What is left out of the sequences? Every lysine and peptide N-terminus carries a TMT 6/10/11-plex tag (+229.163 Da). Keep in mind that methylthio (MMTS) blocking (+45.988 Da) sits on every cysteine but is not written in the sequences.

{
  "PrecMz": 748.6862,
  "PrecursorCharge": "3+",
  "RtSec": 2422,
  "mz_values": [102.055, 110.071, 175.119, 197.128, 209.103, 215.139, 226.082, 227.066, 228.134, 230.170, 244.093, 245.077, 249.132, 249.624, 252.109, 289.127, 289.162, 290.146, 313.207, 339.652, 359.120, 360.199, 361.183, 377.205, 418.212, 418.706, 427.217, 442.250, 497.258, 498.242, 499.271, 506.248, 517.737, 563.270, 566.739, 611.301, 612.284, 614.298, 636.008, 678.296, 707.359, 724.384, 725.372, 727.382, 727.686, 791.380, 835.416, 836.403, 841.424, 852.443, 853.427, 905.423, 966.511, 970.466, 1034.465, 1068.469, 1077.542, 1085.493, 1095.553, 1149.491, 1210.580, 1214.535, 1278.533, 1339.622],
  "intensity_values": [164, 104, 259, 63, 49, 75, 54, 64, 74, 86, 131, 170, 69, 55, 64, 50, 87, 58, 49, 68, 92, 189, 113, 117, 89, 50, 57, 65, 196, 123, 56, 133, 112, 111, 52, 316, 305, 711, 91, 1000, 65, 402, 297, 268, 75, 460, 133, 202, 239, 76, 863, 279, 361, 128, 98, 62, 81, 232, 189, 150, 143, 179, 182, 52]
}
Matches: {"MEGDLNEMEIQ[+0.9840]LNHANR": "65%", "MEGDLNEMEIQLN[+0.9840]HANR": "25%", "MEGDLNEMEIQLNHAN[+0.9840]R": "5%"}
Same sequence; the site is what is uncertain.
Measured neutral mass: 2243.037 Da
Annotation (top candidate): 102.055 -> immonium E | 110.071 -> immonium H | 175.119 -> y(1) | 230.170 -> cleaved tag | 249.132 -> y(4)++ | 289.162 -> y(2) | 360.199 -> y(3) | 418.706 -> y(7)-NH3++ | 427.217 -> y(7)++ | 497.258 -> y(4) | 611.301 -> y(5) | 707.359 -> y(6)-NH3 | 724.384 -> y(6) | 836.403 -> y(7)-NH3 | 853.427 -> y(7) | 966.511 -> y(8) | 1077.542 -> y(9)-H2O | 1095.553 -> y(9)

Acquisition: Sample species: Mus musculus. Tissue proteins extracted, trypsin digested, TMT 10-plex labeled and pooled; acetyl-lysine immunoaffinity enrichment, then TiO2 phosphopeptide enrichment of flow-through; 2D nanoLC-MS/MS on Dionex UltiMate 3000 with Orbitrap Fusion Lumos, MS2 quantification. The sample: strain: C57BL/6J; material: quadriceps muscle; extract: TiO2 phosphopeptide enrichment (acetyl-lysine flow-through); sex: male; mixed groups: young, aged, aged + Corylin, pooled reference. The protease used was trypsin. Acquisition was done on Orbitrap Fusion Lumos.